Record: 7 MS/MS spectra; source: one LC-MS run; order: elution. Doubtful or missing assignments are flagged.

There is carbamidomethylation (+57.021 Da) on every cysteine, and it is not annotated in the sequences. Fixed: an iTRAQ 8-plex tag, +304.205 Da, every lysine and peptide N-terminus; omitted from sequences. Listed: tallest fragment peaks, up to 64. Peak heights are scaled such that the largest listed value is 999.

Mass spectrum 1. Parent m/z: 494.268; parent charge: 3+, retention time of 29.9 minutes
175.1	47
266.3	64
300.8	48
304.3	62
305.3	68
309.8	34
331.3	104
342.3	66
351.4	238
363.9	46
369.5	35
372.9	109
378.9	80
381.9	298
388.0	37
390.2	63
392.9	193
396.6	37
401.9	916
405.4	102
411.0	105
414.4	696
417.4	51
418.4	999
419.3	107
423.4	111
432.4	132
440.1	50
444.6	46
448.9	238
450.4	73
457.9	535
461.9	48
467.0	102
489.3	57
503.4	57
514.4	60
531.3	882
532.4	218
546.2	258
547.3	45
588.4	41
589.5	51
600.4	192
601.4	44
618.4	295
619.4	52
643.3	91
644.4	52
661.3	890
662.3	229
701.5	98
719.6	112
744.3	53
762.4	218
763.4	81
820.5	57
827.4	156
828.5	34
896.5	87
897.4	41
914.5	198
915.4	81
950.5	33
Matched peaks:
ion	m/z
y1 +R	175.1
y2 +E	304.3
y4 +GQ	489.3
y5 +G	546.2
y6 +N[Deamidated]	661.3
y6++	331.3
y7 +T	762.4
y7++	381.9
y9 +ST	950.5
b1 +I	418.4
b2 +I	531.3
b3 +S	618.4
b4 +T	719.6
b5 +T	820.5
b5++	411.0
b9++	589.5
y7-H2O++	372.9
y8-H2O++	423.4
y9-H2O++	467.0
b3-H2O	600.4
b4-H2O	701.5
b5-H2O++	401.9
a2	503.4
y3 or y8++	432.4
b1 iso1	419.3
y5 iso1	547.3
b3-H2O iso1	601.4
b3 iso1	619.4
y6 iso1	662.3
y7 iso1	763.4
Ranking:
* IISTTN[Deamidated]GGQER - very high
Modifications: deamidation on N6
Matched intensity: 63%

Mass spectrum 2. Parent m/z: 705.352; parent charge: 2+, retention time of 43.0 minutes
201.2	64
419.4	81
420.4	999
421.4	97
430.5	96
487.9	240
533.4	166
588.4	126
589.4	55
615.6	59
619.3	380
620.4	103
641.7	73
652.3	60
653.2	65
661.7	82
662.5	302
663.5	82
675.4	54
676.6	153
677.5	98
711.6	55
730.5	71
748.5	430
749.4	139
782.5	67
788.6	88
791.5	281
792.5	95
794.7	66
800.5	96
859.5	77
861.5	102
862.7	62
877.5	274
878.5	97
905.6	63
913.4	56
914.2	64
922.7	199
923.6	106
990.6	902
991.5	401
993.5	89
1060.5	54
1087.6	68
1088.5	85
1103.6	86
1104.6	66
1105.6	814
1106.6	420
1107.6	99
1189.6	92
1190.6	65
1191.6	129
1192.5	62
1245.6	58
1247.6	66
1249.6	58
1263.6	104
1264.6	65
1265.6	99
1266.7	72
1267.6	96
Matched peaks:
ion	m/z
y4	619.3
y5 +E	748.5
y6 +E	877.5
y7 +L	990.6
b1 +D	420.4
b2 +L	533.4
b3 +E	662.5
b4 +E	791.5
b5 +W[Oxidation]	993.5
y5-H2O	730.5
y6-H2O	859.5
y6-H2O++	430.5
b1 iso1	421.4
y4 iso1	620.4
b3 iso1	663.5
y5 iso1	749.4
b4 iso1	792.5
y6 iso1	878.5
y7 iso1	991.5
Ranking:
* DLEEW[Oxidation]NQR - high
Modifications: oxidation on W5
Matched intensity: 51%

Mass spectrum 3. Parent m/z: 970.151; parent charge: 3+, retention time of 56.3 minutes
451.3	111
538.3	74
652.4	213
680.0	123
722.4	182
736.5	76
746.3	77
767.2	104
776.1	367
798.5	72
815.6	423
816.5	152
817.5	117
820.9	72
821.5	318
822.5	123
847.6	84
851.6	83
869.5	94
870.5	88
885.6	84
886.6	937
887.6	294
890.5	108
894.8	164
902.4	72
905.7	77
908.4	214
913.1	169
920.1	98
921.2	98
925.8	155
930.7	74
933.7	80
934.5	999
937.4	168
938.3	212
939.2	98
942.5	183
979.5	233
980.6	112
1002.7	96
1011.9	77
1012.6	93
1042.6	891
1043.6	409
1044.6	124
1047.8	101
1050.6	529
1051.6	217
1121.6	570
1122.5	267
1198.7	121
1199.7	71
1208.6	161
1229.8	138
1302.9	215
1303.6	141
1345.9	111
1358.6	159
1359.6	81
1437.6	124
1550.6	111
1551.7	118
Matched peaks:
ion	m/z
y1 +K	451.3
y2 +S	538.3
y3 +N	652.4
y4 +Y	815.6
y5 +A	886.6
y7 +GV	1042.6
y9 +GV	1198.7
y10++ +C	680.0
y11++ +I	736.5
y14++ +SNN[Deamidated]	894.8
b4	722.4
b5 +V	821.5
b6 +S	908.4
b7 +A	979.5
b8 +A	1050.6
b9 +A	1121.6
b10 +S	1208.6
b12 +NN[Deamidated]	1437.6
b13 +I	1550.6
b13++	776.1
b18++	1011.9
b19++ +A	1047.8
b22++ +YNS	1229.8
y4-NH3	798.5
y5-NH3	869.5
y14-H2O++	885.6
b6-H2O	890.5
b13-H2O++	767.2
y4 iso1	816.5
b5 iso1	822.5
y5 iso1	887.6
b7 iso1	980.6
y7 iso1	1043.6
b8 iso1	1051.6
b9 iso1	1122.5
y9 iso1	1199.7
b13 iso1	1551.7
Ranking:
* CAGEVSAAASNN[Deamidated]ICGVGVAYNSK - low
* CAGEVSAAASN[Deamidated]NICGVGVAYNSK - low

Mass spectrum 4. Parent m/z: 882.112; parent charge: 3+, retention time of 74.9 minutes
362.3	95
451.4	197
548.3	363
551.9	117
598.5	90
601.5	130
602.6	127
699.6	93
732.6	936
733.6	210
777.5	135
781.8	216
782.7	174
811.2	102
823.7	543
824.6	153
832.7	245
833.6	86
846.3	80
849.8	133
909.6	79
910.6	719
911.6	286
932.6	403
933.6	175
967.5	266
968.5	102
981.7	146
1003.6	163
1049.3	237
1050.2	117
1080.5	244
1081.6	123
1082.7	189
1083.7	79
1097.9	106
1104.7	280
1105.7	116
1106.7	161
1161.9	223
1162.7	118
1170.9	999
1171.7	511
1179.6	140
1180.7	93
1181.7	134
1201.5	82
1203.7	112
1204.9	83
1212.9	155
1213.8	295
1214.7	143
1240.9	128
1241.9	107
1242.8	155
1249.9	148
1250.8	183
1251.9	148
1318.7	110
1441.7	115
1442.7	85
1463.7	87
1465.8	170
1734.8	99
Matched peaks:
ion	m/z
y1 +K	451.4
y2 +F	598.5
y3 +T	699.6
y5 +PN	910.6
y6 +A	981.7
y7 +T	1082.7
y8 +V	1181.7
y9 +D[Cation:Na]	1318.7
y10 +F	1465.8
y15++	1049.3
y16++ +D	1106.7
b1 +G	362.3
b3 +AD	548.3
b6 +CCV	967.5
b7 +L	1080.5
b8 +V	1179.6
b10 +FD[Cation:Na]	1463.7
b10++	732.6
b11++ +V	781.8
b12++ +T	832.7
b13 +A	1734.8
b12-H2O++	823.7
y5 iso1	911.6
b6 iso1	968.5
b7 iso1	1081.6
y7 iso1	1083.7
b8 iso1	1180.7
Ranking:
* GADCCVLVFDVTAPNTFK with a sodium ion in place of a proton (+21.982 Da); the site is not settled - high

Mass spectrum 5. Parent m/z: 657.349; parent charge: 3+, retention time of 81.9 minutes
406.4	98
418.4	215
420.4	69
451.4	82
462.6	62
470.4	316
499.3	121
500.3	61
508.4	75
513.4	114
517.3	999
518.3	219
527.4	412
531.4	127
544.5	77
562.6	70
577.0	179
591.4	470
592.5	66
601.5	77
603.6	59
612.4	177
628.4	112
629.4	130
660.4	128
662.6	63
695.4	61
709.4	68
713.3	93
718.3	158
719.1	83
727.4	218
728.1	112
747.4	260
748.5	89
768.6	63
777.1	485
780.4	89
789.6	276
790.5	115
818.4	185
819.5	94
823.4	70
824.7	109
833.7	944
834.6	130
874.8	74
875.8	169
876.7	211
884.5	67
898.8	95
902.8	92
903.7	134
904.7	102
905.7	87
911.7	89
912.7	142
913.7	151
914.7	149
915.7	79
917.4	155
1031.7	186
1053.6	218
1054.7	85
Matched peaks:
ion	m/z
y4	420.4
y5 +P	517.3
y7 +TE	747.4
y8 +A	818.4
y9 +V	917.4
y11++ +LE[Cation:Na]	591.4
y14++ +LEE	777.1
b1 +L	418.4
b2 +L	531.4
b3 +E	660.4
b4 +E	789.6
b6 +LE[Cation:Na]	1053.6
b6++	527.4
b7++ +V	577.0
b8++ +A	612.4
b10++ +TE	727.4
y5-H2O	499.3
b2-H2O	513.4
b5-H2O	884.5
b8-H2O++	603.6
y5 iso1	518.3
y7 iso1	748.5
b4 iso1	790.5
y8 iso1	819.5
b6 iso1	1054.7
Ranking:
* LLEELEVATEPTGSR with a sodium ion in place of a proton (+21.982 Da); the site is not settled - high

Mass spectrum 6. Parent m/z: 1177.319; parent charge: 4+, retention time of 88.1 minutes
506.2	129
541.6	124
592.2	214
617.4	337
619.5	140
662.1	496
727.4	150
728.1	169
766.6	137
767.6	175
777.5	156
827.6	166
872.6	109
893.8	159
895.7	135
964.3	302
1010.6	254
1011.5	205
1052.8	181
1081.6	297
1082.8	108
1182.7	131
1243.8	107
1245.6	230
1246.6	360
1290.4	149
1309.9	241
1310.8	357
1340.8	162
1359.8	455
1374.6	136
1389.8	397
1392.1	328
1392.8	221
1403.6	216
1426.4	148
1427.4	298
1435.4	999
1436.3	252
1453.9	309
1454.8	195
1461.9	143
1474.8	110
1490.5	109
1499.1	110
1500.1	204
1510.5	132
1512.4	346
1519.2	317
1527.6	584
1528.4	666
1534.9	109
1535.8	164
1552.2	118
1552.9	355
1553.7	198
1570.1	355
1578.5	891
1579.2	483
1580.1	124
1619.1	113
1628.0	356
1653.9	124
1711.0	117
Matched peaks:
ion	m/z
y15++	893.8
y21++	1245.6
y22++ +E	1309.9
y25++ +QSY	1499.1
y26++ +G	1527.6
b3 +SNL	619.5
b4 +F	766.6
b5 +E	895.7
b6 +D	1010.6
b7 +A	1081.6
b7++	541.6
b8 +T	1182.7
b10 +SA	1340.8
b11 +L	1453.9
b12 +V	1552.9
b13 +T	1653.9
b14 +G	1711.0
b26++	1570.1
b12-H2O	1534.9
b12-NH3	1535.8
b2 or b6++	506.2
b6 iso1	1011.5
b7 iso1	1082.8
b11 iso1	1454.8
Ranking:
* SNLFEDATSALVTGQSYENM[Oxidation]VTEIMSM[Dioxidation]GYEREQVIAALR - very low
* SNLFEDATSALVTGQSYENM[Oxidation]VTEIM[Dioxidation]SMGYEREQVIAALR - very low
* SNLFEDATSALVTGQSYENMVTEIM[Oxidation]SM[Dioxidation]GYEREQVIAALR - very low

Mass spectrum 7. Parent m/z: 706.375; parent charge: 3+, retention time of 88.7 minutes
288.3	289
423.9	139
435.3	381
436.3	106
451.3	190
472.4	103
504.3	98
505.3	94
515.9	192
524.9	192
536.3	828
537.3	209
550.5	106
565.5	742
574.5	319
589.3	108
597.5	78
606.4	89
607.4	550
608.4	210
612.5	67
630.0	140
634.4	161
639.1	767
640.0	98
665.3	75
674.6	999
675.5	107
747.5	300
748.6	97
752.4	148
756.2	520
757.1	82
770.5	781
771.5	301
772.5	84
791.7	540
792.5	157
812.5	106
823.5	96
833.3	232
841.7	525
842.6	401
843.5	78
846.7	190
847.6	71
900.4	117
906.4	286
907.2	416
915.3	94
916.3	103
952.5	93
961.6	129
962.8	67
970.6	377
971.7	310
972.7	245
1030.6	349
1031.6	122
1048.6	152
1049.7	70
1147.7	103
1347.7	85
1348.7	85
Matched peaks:
ion	m/z
y2 +LR	288.3
y3 +M[Oxidation]	435.3
y4 +T	536.3
y5 +A	607.4
y6 +Y	770.5
y8 +EA	970.6
b3 +TVE	634.4
b5 +IV	846.7
b5++	423.9
b6 +D	961.6
b7 +S	1048.6
b8 +V	1147.7
b8++	574.5
b9++ +E	639.1
b10 +A	1347.7
b10++	674.6
b11++ +Y	756.2
b12++ +A	791.7
y5-H2O	589.3
y6-H2O	752.4
y7-H2O	823.5
y8-H2O	952.5
b7-H2O	1030.6
b8-H2O++	565.5
b9-H2O++	630.0
b10-H2O++	665.3
a3	606.4
b13++ or y7	841.7
y3 iso1	436.3
y4 iso1	537.3
y5 iso1	608.4
y6 iso1	771.5
b6 iso1	962.8
b7-H2O iso1	1031.6
b7 iso1	1049.7
b10 iso1	1348.7
Ranking:
* TVEIVDSVEAYATM[Oxidation]LR - very high
Modifications: oxidation on M14
Matched intensity: 71%
Cleavage: one end was not made by the enzyme

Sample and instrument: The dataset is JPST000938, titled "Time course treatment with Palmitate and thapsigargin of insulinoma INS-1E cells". The specimen is from Rattus rattus. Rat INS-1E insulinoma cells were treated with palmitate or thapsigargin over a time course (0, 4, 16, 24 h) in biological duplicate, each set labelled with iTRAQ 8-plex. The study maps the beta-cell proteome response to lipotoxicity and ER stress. The sample: material: INS-1E insulinoma cells; strain: INS-1E. Protein cleavage by trypsin. MS/MS on LTQ Orbitrap Velos, fragmentation by CID. Expect fragment mass errors of up to 0.5 m/z.